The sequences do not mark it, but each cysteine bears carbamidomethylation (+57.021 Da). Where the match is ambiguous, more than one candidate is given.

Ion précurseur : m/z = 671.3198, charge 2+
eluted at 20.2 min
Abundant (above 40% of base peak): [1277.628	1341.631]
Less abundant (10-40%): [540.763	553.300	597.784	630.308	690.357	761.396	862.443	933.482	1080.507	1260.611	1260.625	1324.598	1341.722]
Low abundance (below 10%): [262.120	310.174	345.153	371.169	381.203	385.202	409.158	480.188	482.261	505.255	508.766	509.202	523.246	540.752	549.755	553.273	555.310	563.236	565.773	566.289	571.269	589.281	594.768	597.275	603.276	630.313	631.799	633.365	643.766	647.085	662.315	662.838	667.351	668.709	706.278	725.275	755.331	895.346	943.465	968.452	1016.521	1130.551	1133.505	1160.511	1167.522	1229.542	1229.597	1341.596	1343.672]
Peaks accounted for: y2 +YK 310.174, y4 +TA 482.261, y5 +A 553.300, y6 +H 690.357, y7 +A 761.396, y7++ 381.203, y8 +T 862.443, y9 +A 933.482, y10 +M(ox) 1080.507, y10++ 540.763, y11++ +N 597.784, b2 +FN 262.120, b3 +M(ox) 409.158, b4 +A 480.188, y10-CH4SO 1016.521, y10-CH4SO++ 508.766, b5-H2O 563.236, parent-H2O++ 662.315, parent 1341.631
Best candidate: FNM(ox)ATAHATAYK
Confidence: 99%
Modified residues: oxidation on M3; Chemical formula: C59H88N16O18S; Calculated mass: 1340.6183 Da; Share of listed intensity explained: 50%; Cleavages seen: 9 of 11; Residues the ladder does not order: T9-A10, Y11-K12

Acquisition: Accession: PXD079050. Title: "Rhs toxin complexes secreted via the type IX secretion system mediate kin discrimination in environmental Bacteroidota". Sample species: Chryseobacterium nematophagum. Conditions of this sample: material: culture supernatant (secreted proteins); time: overnight culture; extract: TCA precipitation. Proteolytic enzyme: trypsin. MS/MS acquired on timsTOF HT.